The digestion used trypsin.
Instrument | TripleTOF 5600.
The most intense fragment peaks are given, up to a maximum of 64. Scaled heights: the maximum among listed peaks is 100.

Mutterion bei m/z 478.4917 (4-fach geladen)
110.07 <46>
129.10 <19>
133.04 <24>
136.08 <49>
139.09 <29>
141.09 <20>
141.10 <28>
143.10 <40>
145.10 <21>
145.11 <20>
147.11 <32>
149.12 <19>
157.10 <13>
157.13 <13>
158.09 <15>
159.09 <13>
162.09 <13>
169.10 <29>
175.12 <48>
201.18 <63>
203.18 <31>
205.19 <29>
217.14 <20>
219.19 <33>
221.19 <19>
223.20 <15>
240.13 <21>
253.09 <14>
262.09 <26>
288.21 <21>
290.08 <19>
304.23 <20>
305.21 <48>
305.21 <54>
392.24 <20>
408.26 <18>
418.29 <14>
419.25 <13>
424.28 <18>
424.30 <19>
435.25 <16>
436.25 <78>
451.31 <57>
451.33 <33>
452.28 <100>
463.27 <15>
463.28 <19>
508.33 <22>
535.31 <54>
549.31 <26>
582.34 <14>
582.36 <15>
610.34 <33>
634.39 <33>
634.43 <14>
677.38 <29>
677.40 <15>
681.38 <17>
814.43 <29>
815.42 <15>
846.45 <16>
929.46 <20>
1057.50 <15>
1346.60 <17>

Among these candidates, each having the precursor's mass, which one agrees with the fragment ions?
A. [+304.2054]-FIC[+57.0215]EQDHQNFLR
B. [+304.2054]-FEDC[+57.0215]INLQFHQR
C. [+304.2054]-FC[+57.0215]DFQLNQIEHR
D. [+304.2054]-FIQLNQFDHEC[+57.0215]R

[+304.2054]-FIC[+57.0215]EQDHQNFLR, option A. Tally of matched b and y ions: 9 for A, 2 for B, 2 for C and 3 for D.

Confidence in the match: very high
Labelled peaks:
* 175.12 = y1
* 288.21 = y2
* 549.31 = y4
* 677.38 = y5
* 814.43 = y6
* 929.46 = y7
* 1057.50 = y8
* 1346.60 = y10
* 452.28 = b1
* 424.28 = a1
* 110.07 = immonium H
* 133.04 = immonium C(cam)
* 305.21 = cleaved tag